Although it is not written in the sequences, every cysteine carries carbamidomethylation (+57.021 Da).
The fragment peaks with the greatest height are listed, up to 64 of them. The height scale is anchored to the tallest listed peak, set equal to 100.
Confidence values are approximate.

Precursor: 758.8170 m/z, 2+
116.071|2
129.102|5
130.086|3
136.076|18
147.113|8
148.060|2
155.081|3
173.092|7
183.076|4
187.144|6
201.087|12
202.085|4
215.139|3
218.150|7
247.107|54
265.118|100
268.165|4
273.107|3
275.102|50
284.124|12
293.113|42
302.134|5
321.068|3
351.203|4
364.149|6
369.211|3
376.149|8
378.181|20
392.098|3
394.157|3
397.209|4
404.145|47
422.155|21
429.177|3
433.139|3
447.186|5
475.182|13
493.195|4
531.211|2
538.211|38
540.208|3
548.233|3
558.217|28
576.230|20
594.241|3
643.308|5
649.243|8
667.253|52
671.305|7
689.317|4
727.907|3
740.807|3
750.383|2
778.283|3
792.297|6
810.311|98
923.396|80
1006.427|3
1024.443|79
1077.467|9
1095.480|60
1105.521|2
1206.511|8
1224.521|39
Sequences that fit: {"EYEATLE[Methyl]ECCAK": "90%"}
Modifications: methylation on E7
Elemental formula: C62H97N15O25S2
Cleavages seen: 10 of 11
Species: Bos taurus
Precursor neutral mass: 1515.619 Da
Residues the ladder does not order: E1-Y2
Fragment ions:
147.113  y1
218.150  y2
378.181  y3
538.211  y4
667.253  y5
810.311  y6
923.396  y7
1024.443  y8
1095.480  y9
1224.521  y10
293.113  b2
422.155  b3
493.195  b4
594.241  b5
129.102  y1-H2O
130.086  y1-NH3
649.243  y5-H2O
792.297  y6-H2O
1006.427  y8-H2O
1077.467  y9-H2O
1206.511  y10-H2O
275.102  b2-H2O
404.145  b3-H2O
475.182  b4-H2O
576.230  b5-H2O
689.317  b6-H2O
265.118  a2
394.157  a3
155.081  int(AT-H2O)
173.092  int(AT)
183.076  int(EA-H2O)
187.144  int(TL-CO)
201.087  int(EA)
215.139  int(TL)
273.107  int(E[Methyl]E)
284.124  int(EAT-H2O)
302.134  int(EAT)
321.068  int(CC)
364.149  int(YEA)
433.139  int(E[Methyl]EC)
136.076  imm(Y)

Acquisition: The sample comes from Arabidopsis thaliana. Conditions of this sample: strain: Col-0; material: root; treatment: biotin 150 µM, 1 h; extract: streptavidin pull-down of biotinylated proteins. Protein cleavage by trypsin. The mass spectrometer was Q Exactive HF. Fragment peaks have been charge-reduced to 1+ wherever their charge could be determined.